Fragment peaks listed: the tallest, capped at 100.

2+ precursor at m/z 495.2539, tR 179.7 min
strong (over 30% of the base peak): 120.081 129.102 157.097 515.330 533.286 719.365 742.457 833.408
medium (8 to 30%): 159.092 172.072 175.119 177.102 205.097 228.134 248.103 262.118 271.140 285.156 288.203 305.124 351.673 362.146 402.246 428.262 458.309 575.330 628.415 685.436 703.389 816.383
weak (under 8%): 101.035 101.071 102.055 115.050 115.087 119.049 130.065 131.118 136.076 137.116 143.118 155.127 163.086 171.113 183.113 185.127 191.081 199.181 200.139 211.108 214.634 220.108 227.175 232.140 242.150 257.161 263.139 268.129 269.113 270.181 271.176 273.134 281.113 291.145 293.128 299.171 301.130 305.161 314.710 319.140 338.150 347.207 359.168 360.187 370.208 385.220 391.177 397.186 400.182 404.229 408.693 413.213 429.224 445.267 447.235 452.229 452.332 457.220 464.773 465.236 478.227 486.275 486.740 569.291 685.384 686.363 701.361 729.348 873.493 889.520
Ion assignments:
m/z 129.10: a1
m/z 157.10: b1
m/z 159.09: imm. W
m/z 175.12: y1
m/z 271.14: b2
m/z 271.18: y2-NH3
m/z 288.20: y2
m/z 351.67: y5-NH3^2+
m/z 360.19: y5^2+
m/z 385.22: y3-NH3
m/z 402.25: y3
m/z 408.69: y6-NH3^2+
m/z 429.22: a3
m/z 457.22: b3
m/z 486.74: precursor-NH3^2+
m/z 533.29: y4
m/z 719.37: y5
m/z 816.38: y6-NH3
m/z 833.41: y6
Call: [Carbamyl]-LNWMNLR (0.99)
Modifications: carbamylation on the N-terminus
Molecular formula: C43H68N14O11S
Mass error: +2.0 ppm
Bonds covered: 6 of 6
Protein's organism: Homo sapiens

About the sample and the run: Sampled organism(s): Homo sapiens. Experimental condition: material: cells; strain: 143B.TK- and its rho0 derivative (mixed); method: SILAC labelling, Q Exactive; silac mix: rho0 cells versus parental 143B.TK- cells. enzyme=trypsin. The fragments were produced by HCD.